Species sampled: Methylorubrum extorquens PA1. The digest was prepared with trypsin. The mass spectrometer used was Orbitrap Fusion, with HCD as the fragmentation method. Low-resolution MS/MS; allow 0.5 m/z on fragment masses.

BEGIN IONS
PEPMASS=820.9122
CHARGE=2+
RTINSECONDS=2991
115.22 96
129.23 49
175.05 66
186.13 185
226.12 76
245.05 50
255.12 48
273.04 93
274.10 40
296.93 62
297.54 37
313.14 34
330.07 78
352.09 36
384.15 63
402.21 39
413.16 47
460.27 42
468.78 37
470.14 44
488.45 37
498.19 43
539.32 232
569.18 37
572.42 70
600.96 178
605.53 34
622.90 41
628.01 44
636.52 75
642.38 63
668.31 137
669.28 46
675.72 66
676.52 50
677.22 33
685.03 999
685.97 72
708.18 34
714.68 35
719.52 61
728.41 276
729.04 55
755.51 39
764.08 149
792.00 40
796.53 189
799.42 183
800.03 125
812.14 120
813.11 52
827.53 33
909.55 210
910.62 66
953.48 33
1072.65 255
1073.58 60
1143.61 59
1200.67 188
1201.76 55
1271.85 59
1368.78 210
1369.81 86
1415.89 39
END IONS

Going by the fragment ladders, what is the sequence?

Taking the precursor at m/z 820.9122 with its charge of 2+, we get a neutral mass of 1639.810 Da.

Reading from the C-terminal end, the y series starts at water plus a proton (19.018):
y1 175.05: +156.03 = R
y3 402.21: +227.16 = a mass that would fit A + R, or K/Q + V, or L/I + N
y4 539.32: +137.11 = H
y5 668.31: +128.99 = E
y6 796.53: +128.22 = K/Q
y7 909.55: +113.02 = L/I
y8 1072.65: +163.10 = Y
y9 1143.61: +70.96 = A
y10 1200.67: +57.06 = G
y11 1271.85: +71.18 = A
y12 1368.78: +96.93 = P
Difference between MH+ and the last y ion: 272.04 = residues not identified by this step

Here is the b series, read from the N-terminus and starting from a proton (1.007):
b? 115.22: +114.21 = tentatively N, or G + G
b? 186.13: +70.91 = A
b? 273.04: +86.91 = S
b? 498.19: +225.15 = a mass that would fit K/Q + P
b? 569.18: +70.99 = A

Sequence with mass gaps: [gap 114.21]ASPAGAYL(K/Q)EH[gap 227.16]R. Any L could be I.

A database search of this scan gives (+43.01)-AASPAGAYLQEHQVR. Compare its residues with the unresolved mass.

114.21 = (+43.01)-A (calculated 114.043)
227.16 = QV (calculated 227.127)
Peptide mass: 1639.807 Da (calculated).

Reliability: 90%
Marked peaks:
115.22 b1
175.05 y1
186.13 b2
255.12 b3-H2O
273.04 b3
402.21 y3
498.19 b6
539.32 y4
569.18 b7
572.42 y9++
600.96 y10++
636.52 y11++
668.31 y5
669.28 y5 13C
685.03 y12++
728.41 y13++
764.08 y14++
796.53 y6
812.14 parent-H2O++
827.53 b9-H2O
909.55 y7
910.62 y7 13C
1072.65 y8
1073.58 y8 13C
1143.61 y9
1200.67 y10
1201.76 y10 13C
1271.85 y11
1368.78 y12
1369.81 y12 13C